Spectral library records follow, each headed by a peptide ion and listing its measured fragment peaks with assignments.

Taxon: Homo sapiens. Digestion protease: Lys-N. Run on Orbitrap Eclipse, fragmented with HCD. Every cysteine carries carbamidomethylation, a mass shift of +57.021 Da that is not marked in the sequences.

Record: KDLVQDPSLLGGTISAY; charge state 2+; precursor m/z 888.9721
120.08 (1852)
129.10 (9999)
131.08 (1691) = internal-GT-CO
136.08 (3901) = imm. Y
159.08 (3935) = internal-GT
171.11 (1200) = internal-LG
182.08 (5355) = y1
185.09 (1596) = internal-PS
229.04 (5296)
253.12 (1197) = y2
283.18 (1296)
284.16 (1131)
292.16 (1154)
311.17 (1638)
340.15 (1860) = y3
456.28 (2029) = b4
555.31 (1168) = b10++
584.34 (1973) = b5
608.34 (1357)
640.34 (1334)
653.86 (1175) = b13-H2O++
654.36 (2729)
662.85 (1648) = b13++
683.84 (3519)
688.38 (2049)
699.37 (7375) = b6
745.41 (1519)
767.42 (1546)
768.40 (1824)
808.45 (1259)
815.92 (1254)
824.93 (1719)
833.18 (1490)
833.44 (1710)
837.17 (1610)
837.42 (1280)
876.09 (2308)
876.30 (1219)
876.50 (3918)
879.45 (1461)
880.95 (3891)
883.46 (2104) = b8
912.44 (1227)
926.46 (1171)
951.51 (1426)
966.99 (1470)
970.02 (1170)
977.00 (1691)
979.51 (1573) = b9-NH3
990.49 (1812)
994.74 (1205)
996.53 (8905) = b9
1013.78 (1317)
1018.49 (1503)
1063.54 (1676)
1109.62 (6885) = b10
1166.65 (2864) = b11
1192.61 (1453)
1223.67 (2118) = b12
1224.64 (1708)
1306.70 (4916) = b13-H2O
1324.70 (3847) = b13
1437.80 (1318) = b14
1718.41 (1198)
Match confidence: 99%

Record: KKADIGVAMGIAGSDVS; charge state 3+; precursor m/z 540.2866
120.08 (2267)
122.31 (1016)
127.05 (985)
129.07 (1601) = internal-AG
129.10 (9999) = b2++
136.08 (1130)
140.76 (903)
147.08 (2380)
157.10 (1293) = internal-GV
184.59 (1084)
185.16 (2114)
201.12 (1041)
229.02 (3454)
229.05 (2141)
279.20 (1986)
302.15 (1172) = internal-VAM
313.11 (1060)
331.12 (2224)
347.19 (3925)
403.73 (1809)
443.27 (979) = b4
486.27 (1054) = b10++
521.79 (1518)
528.81 (1841)
542.81 (3066) = b11++
571.34 (1266)
573.28 (1198)
578.33 (1659) = b12++
606.84 (1665) = b13++
641.35 (1271) = b14-H2O++
642.72 (1505)
686.06 (1085)
707.87 (2727) = b15++
708.38 (1506)
712.44 (1913) = b7
783.48 (2391) = b8
797.46 (1605)
896.54 (1610)
914.51 (2038) = b9
971.54 (4157) = b10
1042.59 (2085)
1084.63 (2978) = b11
1141.67 (1166)
1259.71 (1194)
Match confidence: 99%

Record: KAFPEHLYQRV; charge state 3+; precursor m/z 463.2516
120.08 (1722) = imm. F
129.10 (9999)
130.05 (563)
132.10 (493)
136.08 (1755) = imm. Y
147.08 (1222)
148.06 (1215)
166.05 (463)
191.12 (524)
197.16 (918)
199.18 (1527)
215.14 (632)
219.10 (491)
226.08 (576)
229.03 (1450)
241.65 (1316)
243.13 (635)
345.22 (1131)
347.17 (456) = b6-NH3++
364.16 (439) = internal-PEH
408.23 (850) = y6++
424.55 (482)
457.58 (598) = prec-NH3+++
459.26 (583)
471.74 (568)
482.28 (1157)
491.27 (886)
493.27 (461)
499.25 (531)
512.78 (563)
521.27 (2827) = y8++
536.95 (915)
549.28 (531) = b9-NH3++
553.32 (559)
565.31 (2323) = y4
568.81 (569)
573.30 (460) = b5
574.31 (583)
574.99 (451)
579.31 (573)
594.81 (995) = y9++
627.32 (469) = b10-NH3++
629.33 (586)
630.34 (759) = y10++
631.25 (750)
645.79 (890)
664.31 (798)
678.40 (1549) = y5
683.86 (2671)
691.84 (524)
692.34 (753) = b6-H2O
699.39 (984)
707.45 (1208)
708.44 (675)
739.38 (1888)
740.38 (721)
748.38 (5497)
778.48 (536)
798.46 (653)
804.93 (1710)
815.45 (1315) = y6
943.45 (530)
944.50 (547) = y7
1041.56 (1258) = y8
Match confidence: 99%

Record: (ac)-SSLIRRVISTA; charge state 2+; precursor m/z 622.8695
120.08 (3631)
129.10 (1317)
136.08 (4707)
185.16 (423)
189.09 (1457) = a2
191.10 (1885) = y2
199.07 (524) = b2-H2O
202.08 (871)
203.07 (1669)
220.09 (962)
229.02 (673)
242.11 (425)
243.13 (706)
260.12 (478) = y3-H2O
283.14 (656)
312.15 (660) = b3-H2O
328.18 (1099)
330.17 (1079) = b3
351.70 (430)
366.13 (557)
369.72 (784)
378.23 (552) = b6++
405.25 (936)
470.31 (488) = internal-SLIR
484.30 (474) = b8++
489.28 (458)
497.79 (1198)
513.82 (393)
527.82 (668) = b9++
536.83 (790)
547.32 (765)
556.34 (554)
564.34 (693)
578.34 (1518) = b10++
587.35 (9999)
596.35 (452)
598.86 (474)
599.35 (732) = b5
600.85 (2231)
603.86 (604)
605.36 (518)
607.87 (1267)
613.86 (4794) = prec-H2O++
646.39 (805) = y6
667.38 (556)
668.39 (859)
668.88 (532)
735.14 (460)
738.42 (1087) = b6-NH3
739.41 (561)
742.42 (411)
766.45 (455)
785.45 (955)
809.50 (486)
837.49 (2298) = b7-NH3
898.55 (1055) = y8-NH3
899.57 (423)
922.58 (772)
950.58 (2665) = b8-NH3
994.57 (671)
1009.62 (432)
1019.59 (633)
1037.61 (1452) = b9-NH3
1093.64 (579)
Match confidence: 99%